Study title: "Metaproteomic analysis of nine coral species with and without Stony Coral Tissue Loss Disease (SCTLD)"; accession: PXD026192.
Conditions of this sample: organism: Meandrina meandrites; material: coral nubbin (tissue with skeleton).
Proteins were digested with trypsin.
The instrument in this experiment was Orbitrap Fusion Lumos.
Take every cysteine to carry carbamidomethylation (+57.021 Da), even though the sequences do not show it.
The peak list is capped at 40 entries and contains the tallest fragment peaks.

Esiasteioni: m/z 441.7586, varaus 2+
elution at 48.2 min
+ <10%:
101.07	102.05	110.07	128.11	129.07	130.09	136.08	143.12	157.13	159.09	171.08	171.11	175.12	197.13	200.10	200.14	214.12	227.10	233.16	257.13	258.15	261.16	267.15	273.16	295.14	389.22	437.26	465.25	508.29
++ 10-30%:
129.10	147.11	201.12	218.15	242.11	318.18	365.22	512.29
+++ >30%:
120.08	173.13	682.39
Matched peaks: 120.08 is imm F | 129.10 is y1-H2O | 130.09 is y1-NH3 | 143.12 is LG-CO internal | 147.11 is y1 | 171.11 is LG internal | 173.13 is a2 | 200.14 is y2-H2O | 201.12 is b2 | 218.15 is y2 | 233.16 is IF-CO internal | 258.15 is b3 | 261.16 is IF internal | 267.15 is FF-CO internal | 295.14 is FF internal | 318.18 is GIF internal | 365.22 is y3 | 465.25 is GIFF internal | 512.29 is y4 | 682.39 is y6
What it could be:
  SLGIFFAK | 0.99
Mods: none
Monoisotopic mass: 881.5011 Da
Precursor mass error: +1.8 ppm
Explained intensity: 77%
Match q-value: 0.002
Measured neutral mass: 881.503 Da